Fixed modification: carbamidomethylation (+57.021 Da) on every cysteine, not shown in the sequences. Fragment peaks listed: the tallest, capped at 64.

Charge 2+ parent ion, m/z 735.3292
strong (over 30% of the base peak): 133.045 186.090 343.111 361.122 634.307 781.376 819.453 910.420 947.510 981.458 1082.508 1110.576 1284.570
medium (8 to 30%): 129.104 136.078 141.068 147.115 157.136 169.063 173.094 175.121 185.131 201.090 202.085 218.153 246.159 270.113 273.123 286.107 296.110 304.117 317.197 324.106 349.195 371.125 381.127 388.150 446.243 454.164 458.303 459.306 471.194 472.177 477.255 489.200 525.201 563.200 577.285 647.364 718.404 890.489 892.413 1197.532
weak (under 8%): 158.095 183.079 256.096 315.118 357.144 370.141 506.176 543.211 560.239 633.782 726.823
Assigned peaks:
y7 781.376
y6 634.307
y8 910.420
y9 981.458
b2 186.090
y10 1082.508
y12 1284.570
y11 1197.532
b2-NH3 169.063
y3 317.197
y1 175.121
b5-NH3 472.177
y4 446.243
b3 273.123
internal TA 173.094
b4 388.150
b4-NH3 371.125
b5 489.200
y5 577.285
internal SDT 304.117
b5-H2O 471.194
internal NS 202.085
internal SDT-H2O 286.107
y8-H2O 892.413
y2 246.159
b4-H2O 370.141
a2 158.095
b3-NH3 256.096
y12-H2O^2 633.782
b6-NH3 543.211
b6 560.239
Shortlist:
- ANSDTAEFGMEAAR (99%)
Molecular formula: C59H92N18O24S
Precursor mass error: +12.6 ppm
Cleavages seen: 12 of 13
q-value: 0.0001
Observed mass: 1468.644 Da
Order not shown by the fragments: A1-N2
Likely co-fragmented peptide: EACYGATAGIQMAK (2+), giving y1 147.115, b2 201.090, y2 218.153, y3 349.195, b3 361.122, y4 477.255, y6 647.364, y7 718.404, y8 819.453, y9 890.489, y10 947.510, y11 1110.576

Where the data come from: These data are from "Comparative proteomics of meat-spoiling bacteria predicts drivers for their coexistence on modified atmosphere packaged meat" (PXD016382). Protease: trypsin. The spectra come from Q Exactive HF-X, and fragmentation was by HCD.